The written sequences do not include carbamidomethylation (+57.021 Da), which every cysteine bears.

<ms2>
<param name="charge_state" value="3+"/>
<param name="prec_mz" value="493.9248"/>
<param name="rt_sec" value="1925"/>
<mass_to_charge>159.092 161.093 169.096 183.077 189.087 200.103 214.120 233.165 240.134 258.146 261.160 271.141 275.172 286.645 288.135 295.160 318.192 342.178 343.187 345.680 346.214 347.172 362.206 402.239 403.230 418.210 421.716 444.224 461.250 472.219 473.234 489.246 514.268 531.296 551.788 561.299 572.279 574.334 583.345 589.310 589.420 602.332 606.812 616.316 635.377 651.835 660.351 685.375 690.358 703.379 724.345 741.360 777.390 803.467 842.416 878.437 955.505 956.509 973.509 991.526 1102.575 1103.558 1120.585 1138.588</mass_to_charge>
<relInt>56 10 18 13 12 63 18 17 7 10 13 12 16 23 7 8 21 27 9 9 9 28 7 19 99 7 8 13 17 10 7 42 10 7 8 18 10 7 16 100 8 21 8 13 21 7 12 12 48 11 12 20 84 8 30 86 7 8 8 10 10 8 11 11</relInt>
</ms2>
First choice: AAAQFLTSTWGAQK
Conf.: 0.99
Not ruled out: none found
Modified residues: none
Elemental formula: C67H102N18O20
Calculated monoisotopic mass: 1478.7518 Da
Precursor mass error: +0.5 ppm
Intensity explained: 72%
Cleavages seen: 9 of 13
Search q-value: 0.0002
Precursor neutral mass: 1478.753 Da
Order not fixed by the main ion series: G11-A12, Q13-K14
Annotation:
159.092,immonium W
161.093,int TS-CO
189.087,int TS
200.103,int AQ
214.120,b3
233.165,int FL-CO
258.146,y2-NH3
261.160,int FL
271.141,int AAQ
275.172,y2
286.645,y5-NH3++
288.135,int TW
295.160,y5++
342.178,b4
345.680,y6++
347.172,int AQF
362.206,int FLT
403.230,y4
418.210,int AAQF
461.250,a5
472.219,b5-NH3
489.246,b5
572.279,y5-NH3
574.334,a6
589.310,y5
602.332,b6
685.375,b7-H2O
690.358,y6
703.379,b7
777.390,y7
878.437,y8
973.509,y9-H2O
991.526,y9
1120.585,y10-H2O
1138.588,y10

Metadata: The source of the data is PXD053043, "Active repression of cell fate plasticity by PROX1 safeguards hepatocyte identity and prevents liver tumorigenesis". organism=Mus musculus. Sample conditions: strain: C57BL/6N; extract: nuclear lysate immunoprecipitation. The proteins had been digested by trypsin. MS2 spectra: HCD, acquired on Orbitrap Exploris 480.